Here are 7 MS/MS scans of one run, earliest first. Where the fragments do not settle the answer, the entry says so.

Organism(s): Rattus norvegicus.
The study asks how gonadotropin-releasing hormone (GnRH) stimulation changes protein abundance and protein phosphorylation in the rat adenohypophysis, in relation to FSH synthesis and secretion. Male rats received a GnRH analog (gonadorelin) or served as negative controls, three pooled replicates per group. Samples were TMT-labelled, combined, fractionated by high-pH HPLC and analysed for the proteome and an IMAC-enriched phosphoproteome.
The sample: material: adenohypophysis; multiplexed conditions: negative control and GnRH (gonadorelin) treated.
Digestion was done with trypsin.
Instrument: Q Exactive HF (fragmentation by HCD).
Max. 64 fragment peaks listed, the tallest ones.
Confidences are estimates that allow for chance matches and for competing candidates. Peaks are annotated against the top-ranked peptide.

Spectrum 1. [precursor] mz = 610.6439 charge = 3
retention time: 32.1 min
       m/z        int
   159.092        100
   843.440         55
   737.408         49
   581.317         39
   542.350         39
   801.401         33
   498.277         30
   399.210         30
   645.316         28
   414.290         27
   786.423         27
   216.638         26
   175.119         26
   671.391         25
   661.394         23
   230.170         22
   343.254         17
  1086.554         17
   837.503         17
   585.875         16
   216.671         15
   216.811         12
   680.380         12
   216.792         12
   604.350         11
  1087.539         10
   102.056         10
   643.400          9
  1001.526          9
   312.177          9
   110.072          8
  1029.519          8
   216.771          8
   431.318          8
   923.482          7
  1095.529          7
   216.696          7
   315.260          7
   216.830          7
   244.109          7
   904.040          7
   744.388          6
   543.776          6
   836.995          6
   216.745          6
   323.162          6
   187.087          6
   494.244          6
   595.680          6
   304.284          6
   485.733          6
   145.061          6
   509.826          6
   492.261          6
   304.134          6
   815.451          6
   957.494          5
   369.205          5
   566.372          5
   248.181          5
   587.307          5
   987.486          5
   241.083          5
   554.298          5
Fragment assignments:
mz,ion
175.12,y1 +R
312.18,y2 +H
399.21,y3 +S
498.28,y4 +V
645.32,y5 +M[Oxidation]
323.16,y5++
744.39,y6 +V
801.40,y7 +G
987.49,y8 +W
494.24,y8++
343.25,b1 +[TMT6plex]-L
414.29,b2 +A
542.35,b3 +Q
671.39,b4 +E
786.42,b5 +N[Deamidated]
843.44,b6 +G
1029.52,b7 +W
1086.55,b8 +G
581.32,y5-CH4SO
680.38,y6-CH4SO
737.41,y7-CH4SO
923.48,y8-CH4SO
485.73,y8-NH3++
1095.53,y10-CH4SO
315.26,a1
643.40,a4
815.45,a6
1001.53,a7
244.11,int(GW)
304.13,int(GVM[Oxidation])
102.06,imm(E)
110.07,imm(H)
159.09,imm(W)
230.17,intact tag
Proposed peptide: [TMT6plex]-LAQEN[Deamidated]GWGVM[Oxidation]VSHR
Estimated confidence: 99%
Theoretical neutral mass: 1828.9093 Da
Error: +0.3 ppm
Backbone bonds with an ion: 13 of 13
Measured neutral mass: 1828.910 Da
Residues the ladder does not order: none

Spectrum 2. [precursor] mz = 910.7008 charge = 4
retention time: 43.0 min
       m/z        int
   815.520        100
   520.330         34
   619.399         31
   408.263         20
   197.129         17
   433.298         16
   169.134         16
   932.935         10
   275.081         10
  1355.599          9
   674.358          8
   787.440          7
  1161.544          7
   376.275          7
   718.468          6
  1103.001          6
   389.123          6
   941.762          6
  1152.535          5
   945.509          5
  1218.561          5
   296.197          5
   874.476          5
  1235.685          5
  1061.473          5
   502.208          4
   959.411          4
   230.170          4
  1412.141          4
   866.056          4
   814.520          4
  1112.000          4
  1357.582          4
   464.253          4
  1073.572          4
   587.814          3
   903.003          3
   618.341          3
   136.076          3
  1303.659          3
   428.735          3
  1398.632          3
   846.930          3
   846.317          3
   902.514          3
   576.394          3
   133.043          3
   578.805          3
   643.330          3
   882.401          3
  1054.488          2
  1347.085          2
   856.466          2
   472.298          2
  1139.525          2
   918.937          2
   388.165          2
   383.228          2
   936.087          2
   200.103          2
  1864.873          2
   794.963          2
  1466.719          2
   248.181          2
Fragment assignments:
mz,ion
376.28,y1 +K[TMT6plex]
433.30,y2 +G
520.33,y3 +S
619.40,y4 +V
718.47,y5 +V
815.52,y6 +P
408.26,y6++
472.30,b2 +[TMT6plex]-LE
674.36,b4 +SD
787.44,b5 +I
874.48,b6 +S
945.51,b7 +A
1073.57,b8 +Q
1303.66,b10 +TE
1466.72,b11 +Y
882.40,b13++ +C[Carbamidomethyl]H
1864.87,b14 +T
932.94,b14++
1061.47,b16++ +PC[Carbamidomethyl]
1112.00,b17++ +T
1161.54,b18++ +V
1218.56,b19++ +N
1355.60,b21++ +C[Carbamidomethyl]N
1412.14,b22++ +I
856.47,b6-H2O
1103.00,b17-H2O++
1152.54,b18-H2O++
1347.09,b21-NH3++
169.13,int(PV-CO)
197.13,int(PV)
200.10,int(AQ)
275.08,int(NC[Carbamidomethyl])
296.20,int(PVV)
383.23,int(PVVS)
388.17,int(C[Carbamidomethyl]NI)
389.12,int(NC[Carbamidomethyl]N)
502.21,int(NC[Carbamidomethyl]NI)
133.04,imm(C(cam))
136.08,imm(Y)
230.17,intact tag
Proposed peptide: [TMT6plex]-LESDISAQTEYC[Carbamidomethyl]HTPC[Carbamidomethyl]TVNC[Carbamidomethyl]NIPVVSGK[TMT6plex] via the M+2 peak
Estimated confidence: 99%
Theoretical neutral mass: 3636.7628 Da
Backbone bonds with an ion: 21 of 27
Measured neutral mass: 3638.774 Da (M+2 peak)
Residues the ladder does not order: L1-E2, S3-D4, T9-E10, C12-H13, P15-C16, C20-N21

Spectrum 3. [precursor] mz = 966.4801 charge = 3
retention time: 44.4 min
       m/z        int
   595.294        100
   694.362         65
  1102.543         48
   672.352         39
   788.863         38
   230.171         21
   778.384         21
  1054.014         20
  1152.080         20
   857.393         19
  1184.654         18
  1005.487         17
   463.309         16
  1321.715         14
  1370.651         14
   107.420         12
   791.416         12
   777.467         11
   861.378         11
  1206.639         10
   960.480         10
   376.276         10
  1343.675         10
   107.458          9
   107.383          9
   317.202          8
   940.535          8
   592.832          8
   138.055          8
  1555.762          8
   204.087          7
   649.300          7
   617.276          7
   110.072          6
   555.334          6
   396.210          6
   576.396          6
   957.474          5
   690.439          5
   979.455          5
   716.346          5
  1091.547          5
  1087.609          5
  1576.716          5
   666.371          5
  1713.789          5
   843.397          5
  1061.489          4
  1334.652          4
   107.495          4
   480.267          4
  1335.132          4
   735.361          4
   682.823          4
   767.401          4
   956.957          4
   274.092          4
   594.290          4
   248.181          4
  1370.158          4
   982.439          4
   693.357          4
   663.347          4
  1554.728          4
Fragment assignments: no ion series assigned
Proposed peptide: none found
Measured neutral mass: 2896.418 Da

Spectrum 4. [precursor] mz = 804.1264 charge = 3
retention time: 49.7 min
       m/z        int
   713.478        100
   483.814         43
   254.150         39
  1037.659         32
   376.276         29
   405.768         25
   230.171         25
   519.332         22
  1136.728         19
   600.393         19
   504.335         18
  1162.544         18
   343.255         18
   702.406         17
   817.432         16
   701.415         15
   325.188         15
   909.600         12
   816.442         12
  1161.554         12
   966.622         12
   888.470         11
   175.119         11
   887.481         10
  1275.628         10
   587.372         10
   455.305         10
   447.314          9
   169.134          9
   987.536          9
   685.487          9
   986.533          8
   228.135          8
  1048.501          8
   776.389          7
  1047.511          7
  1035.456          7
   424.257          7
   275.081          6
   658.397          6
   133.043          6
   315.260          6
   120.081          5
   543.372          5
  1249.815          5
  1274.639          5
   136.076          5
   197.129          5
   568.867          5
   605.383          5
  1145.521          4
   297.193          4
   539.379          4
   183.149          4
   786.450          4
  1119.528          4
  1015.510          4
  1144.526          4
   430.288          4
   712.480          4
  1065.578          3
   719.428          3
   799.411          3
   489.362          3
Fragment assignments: no ion series assigned
Proposed peptide: unassigned
Measured neutral mass: 2409.357 Da

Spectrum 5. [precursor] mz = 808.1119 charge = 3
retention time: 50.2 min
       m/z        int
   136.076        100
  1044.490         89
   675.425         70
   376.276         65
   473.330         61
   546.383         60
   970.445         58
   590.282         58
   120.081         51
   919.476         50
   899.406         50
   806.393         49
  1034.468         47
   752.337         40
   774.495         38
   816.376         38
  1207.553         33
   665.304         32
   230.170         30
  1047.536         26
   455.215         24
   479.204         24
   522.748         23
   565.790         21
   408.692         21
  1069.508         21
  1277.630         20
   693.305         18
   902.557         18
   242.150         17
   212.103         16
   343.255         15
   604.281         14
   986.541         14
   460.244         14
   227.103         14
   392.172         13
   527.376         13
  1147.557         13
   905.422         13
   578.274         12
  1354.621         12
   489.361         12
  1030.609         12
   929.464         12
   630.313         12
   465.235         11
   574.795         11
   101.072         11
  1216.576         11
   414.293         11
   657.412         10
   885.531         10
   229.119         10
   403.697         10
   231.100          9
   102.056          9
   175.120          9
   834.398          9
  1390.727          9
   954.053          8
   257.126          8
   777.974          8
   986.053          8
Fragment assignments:
mz,ion
376.28,y1 +K[TMT6plex]
489.36,y2 +L
546.38,y3 +G
675.43,y4 +E
774.50,y5 +V
902.56,y6 +Q
1030.61,y7 +Q
693.31,b4
806.39,b5 +L
919.48,b6 +L
1047.54,b7 +Q
1277.63,b9 +TE
657.41,y4-H2O
885.53,y6-NH3
101.07,imm(Q)
102.06,imm(E)
230.17,intact tag
Proposed peptide: [TMT6plex]-DTSC[Carbamidomethyl]LLQTELQQVEGLK[TMT6plex] via the M+2 peak
Estimated confidence: 99%
Theoretical neutral mass: 2419.3034 Da
Backbone bonds with an ion: 12 of 16
Measured neutral mass: 2421.314 Da (M+2 peak)
Residues the ladder does not order: D1-C4, T8-E9

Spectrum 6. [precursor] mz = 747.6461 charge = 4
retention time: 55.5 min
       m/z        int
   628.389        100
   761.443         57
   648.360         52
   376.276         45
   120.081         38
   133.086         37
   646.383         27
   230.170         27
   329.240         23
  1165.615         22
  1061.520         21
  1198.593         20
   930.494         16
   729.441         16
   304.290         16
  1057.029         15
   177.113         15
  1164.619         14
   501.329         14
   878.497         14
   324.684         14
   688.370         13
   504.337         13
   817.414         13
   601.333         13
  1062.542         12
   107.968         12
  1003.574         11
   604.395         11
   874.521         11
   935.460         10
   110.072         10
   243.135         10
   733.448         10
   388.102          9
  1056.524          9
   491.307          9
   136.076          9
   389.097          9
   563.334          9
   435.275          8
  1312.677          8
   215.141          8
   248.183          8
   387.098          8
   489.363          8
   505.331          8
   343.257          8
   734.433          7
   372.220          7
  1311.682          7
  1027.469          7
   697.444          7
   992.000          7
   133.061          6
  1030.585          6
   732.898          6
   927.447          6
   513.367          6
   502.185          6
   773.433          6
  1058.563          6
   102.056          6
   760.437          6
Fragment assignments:
mz,ion
601.33,y5
688.37,y6 +S
817.41,y7 +E
930.49,y8 +L
1198.59,y10 +HM
1311.68,y11 +L
935.46,y16++
992.00,y17++ +I
1056.52,y18++ +E
343.26,b1 +[TMT6plex]-I
501.33,b3 +TG
648.36,b4 +M[Oxidation]
761.44,b5 +L
874.52,b6 +L
1003.57,b7 +E
697.44,b5-CH4SO
733.45,a5
102.06,imm(E)
110.07,imm(H)
230.17,intact tag
1057.03,y18++ M+1
1312.68,y11 M+1
Proposed peptide: [TMT6plex]-ITGM[Oxidation]LLEIDNSELLHMLESPESLR via the M+2 peak
Estimated confidence: 99%
Theoretical neutral mass: 2984.5402 Da
Backbone bonds with an ion: 13 of 23
Measured neutral mass: 2986.555 Da (M+2 peak)
Residues the ladder does not order: T2-G3, D9-L13, H15-M16, P20-R24

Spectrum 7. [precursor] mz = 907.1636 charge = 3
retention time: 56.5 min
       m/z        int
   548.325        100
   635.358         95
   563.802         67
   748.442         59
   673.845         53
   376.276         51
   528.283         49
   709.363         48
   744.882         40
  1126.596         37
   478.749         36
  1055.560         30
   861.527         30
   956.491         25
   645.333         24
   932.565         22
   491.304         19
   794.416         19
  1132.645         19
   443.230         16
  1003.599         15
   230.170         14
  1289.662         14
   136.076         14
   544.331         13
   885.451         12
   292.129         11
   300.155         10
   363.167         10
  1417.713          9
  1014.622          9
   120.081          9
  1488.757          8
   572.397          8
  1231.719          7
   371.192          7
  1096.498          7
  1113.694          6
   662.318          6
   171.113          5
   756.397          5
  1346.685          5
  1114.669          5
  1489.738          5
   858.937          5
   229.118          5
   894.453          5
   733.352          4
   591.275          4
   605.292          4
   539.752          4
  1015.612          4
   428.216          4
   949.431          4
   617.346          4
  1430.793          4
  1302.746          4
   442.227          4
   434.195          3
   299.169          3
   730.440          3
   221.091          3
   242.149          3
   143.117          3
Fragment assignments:
mz,ion
376.28,y1 +K[TMT6plex]
491.30,y2 +D
548.33,y3 +G
635.36,y4 +S
748.44,y5 +L
861.53,y6 +I
932.57,y7 +A
1003.60,y8 +A
1132.65,y9 +Q[Deamidated]
1231.72,y10 +V
1302.75,y11 +A
544.33,b3 +[TMT6plex]-SIN
885.45,b6 +PDE
956.49,b7 +A
1055.56,b8 +V
1126.60,b9 +A
1289.66,b10 +Y
1346.69,b11 +G
1417.71,b12 +A
1488.76,b13 +A
617.35,y4-H2O
143.12,int(AV-CO)
171.11,int(AV)
221.09,int(YG)
229.12,int(VQ[Deamidated])
242.15,int(AVA)
292.13,int(AYG)
299.17,int(GAAV)
300.16,int(EAV)
363.17,int(AYGA)
371.19,int(EAVA)
136.08,imm(Y)
230.17,intact tag
Proposed peptide: [TMT6plex]-SINPDEAVAYGAAVQ[Deamidated]AAILSGDK[TMT6plex]
Estimated confidence: 90%
Theoretical neutral mass: 2718.4482 Da
Error: +7.6 ppm
Backbone bonds with an ion: 18 of 22
Measured neutral mass: 2718.469 Da
Residues the ladder does not order: S1-N3, P4-E6